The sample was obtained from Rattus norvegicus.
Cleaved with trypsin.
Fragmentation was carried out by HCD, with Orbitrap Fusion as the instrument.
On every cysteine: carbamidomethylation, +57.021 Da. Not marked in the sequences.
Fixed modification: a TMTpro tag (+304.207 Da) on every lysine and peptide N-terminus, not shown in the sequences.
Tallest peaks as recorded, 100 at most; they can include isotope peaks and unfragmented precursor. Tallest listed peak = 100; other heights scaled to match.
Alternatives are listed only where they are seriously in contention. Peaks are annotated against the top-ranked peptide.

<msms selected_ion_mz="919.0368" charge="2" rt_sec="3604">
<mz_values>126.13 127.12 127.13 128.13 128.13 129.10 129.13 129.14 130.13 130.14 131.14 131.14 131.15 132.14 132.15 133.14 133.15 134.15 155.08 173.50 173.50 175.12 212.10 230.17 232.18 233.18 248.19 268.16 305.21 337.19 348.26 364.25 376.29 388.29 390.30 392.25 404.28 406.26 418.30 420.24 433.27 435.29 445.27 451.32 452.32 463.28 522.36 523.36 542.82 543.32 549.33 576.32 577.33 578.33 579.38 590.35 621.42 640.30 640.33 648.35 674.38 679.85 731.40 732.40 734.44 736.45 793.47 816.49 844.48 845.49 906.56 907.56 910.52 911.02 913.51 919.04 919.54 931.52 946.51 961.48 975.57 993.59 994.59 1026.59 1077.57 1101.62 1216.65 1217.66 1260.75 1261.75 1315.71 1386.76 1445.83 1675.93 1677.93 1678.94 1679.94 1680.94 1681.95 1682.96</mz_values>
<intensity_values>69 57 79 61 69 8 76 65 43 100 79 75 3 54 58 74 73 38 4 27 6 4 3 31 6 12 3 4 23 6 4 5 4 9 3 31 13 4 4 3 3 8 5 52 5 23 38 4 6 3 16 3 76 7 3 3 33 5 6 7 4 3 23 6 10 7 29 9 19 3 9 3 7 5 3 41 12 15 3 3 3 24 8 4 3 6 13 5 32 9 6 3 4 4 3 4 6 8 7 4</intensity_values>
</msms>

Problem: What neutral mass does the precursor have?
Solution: The calculation (m/z − 1.00728) × 2 returns 1836.059 Da.

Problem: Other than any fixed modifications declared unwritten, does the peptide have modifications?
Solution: The answer is no.

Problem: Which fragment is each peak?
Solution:
mz,ion
126.13,reporter ion
127.12,reporter ion
127.13,reporter ion
128.13,reporter ion
128.13,reporter ion
129.13,reporter ion
129.14,reporter ion
130.13,reporter ion
130.14,reporter ion
131.14,reporter ion
131.14,reporter ion
131.15,reporter ion
132.14,reporter ion
132.15,reporter ion
133.14,reporter ion
133.15,reporter ion
134.15,reporter ion
155.08,PG internal
212.10,NP internal
268.16,PGI internal
305.21,whole tag
364.25,a1
392.25,b1
435.29,a2
445.27,b2-H2O
451.32,y1
452.32,y1 13C
463.28,b2
522.36,y2
523.36,y2 13C
549.33,a3
577.33,b3
578.33,b3 13C
621.42,y3
674.38,b4
731.40,b5
732.40,b5 13C
736.45,y4
793.47,y5
816.49,a6
844.48,b6
845.49,b6 13C
906.56,y6
907.56,y6 13C
910.52,precursor-NH3(2+)
911.02,precursor-NH3(2+) 13C
913.51,b7-H2O
919.04,precursor(2+)
919.54,precursor(2+) 13C
931.52,b7
975.57,y7-H2O
993.59,y7
994.59,y7 13C
1026.59,b8-H2O
1101.62,b9
1216.65,b10
1217.66,b10 13C
1260.75,y10
1261.75,y10 13C
1315.71,b11
1386.76,b12
1445.83,y12

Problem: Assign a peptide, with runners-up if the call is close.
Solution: SANPGISIGDVAK (99%)

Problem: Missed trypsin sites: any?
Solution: No missed cleavages.

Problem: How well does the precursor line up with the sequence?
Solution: The theoretical m/z is 919.0374, which gives an error of -0.6 ppm.

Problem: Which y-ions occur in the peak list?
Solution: y1, y2, y3, y4, y5, y6, y7, y10 and y12.

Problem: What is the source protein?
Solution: High mobility group box 3 like 1 (Hmgb3, A0A0G2JVF5), residues 297 to 309.